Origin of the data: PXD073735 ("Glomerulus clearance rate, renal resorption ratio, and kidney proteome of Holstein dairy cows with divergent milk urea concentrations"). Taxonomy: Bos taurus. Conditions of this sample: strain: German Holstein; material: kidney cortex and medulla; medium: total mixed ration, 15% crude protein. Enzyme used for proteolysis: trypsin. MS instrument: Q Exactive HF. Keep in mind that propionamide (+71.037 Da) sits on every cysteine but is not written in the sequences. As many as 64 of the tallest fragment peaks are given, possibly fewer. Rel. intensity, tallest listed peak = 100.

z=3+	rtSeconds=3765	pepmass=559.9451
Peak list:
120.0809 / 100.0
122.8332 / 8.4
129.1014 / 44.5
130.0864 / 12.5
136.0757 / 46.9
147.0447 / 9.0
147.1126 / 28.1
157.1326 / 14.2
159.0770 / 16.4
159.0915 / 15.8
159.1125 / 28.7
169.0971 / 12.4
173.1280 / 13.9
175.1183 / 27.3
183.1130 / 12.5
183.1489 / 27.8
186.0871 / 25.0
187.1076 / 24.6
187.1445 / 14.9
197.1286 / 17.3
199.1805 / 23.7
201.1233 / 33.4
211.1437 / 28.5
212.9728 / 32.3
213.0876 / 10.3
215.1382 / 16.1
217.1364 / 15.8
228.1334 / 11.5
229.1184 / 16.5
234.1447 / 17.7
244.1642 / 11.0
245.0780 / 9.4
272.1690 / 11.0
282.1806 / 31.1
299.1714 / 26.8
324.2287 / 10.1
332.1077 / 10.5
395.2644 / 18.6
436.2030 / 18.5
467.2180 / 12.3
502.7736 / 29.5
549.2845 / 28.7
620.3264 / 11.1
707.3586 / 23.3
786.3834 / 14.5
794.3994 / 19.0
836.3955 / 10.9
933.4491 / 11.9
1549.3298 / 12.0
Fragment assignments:
  147.1126 y1+ +K
  234.1447 y2+ +S
  436.2030 y4+ +SD
  549.2845 y5+ +I
  620.3264 y6+ +A
  707.3586 y7+ +S
  836.3955 y8+ +E
  186.0871 b2+ +AN
  299.1714 b3+ +L
  129.1014 y1-H2O+
  130.0864 y1-NH3+
Top hit: ANLISEDVESAISDSK - 99%
Molecular formula: C69H116N18O30
Theoretical neutral mass: 1676.8105 Da
Mass error: +1.8 ppm
Taxon: Bos taurus
Precursor neutral mass: 1676.813 Da
Residues the ladder does not order: A1-N2, I4-V8, S13-D14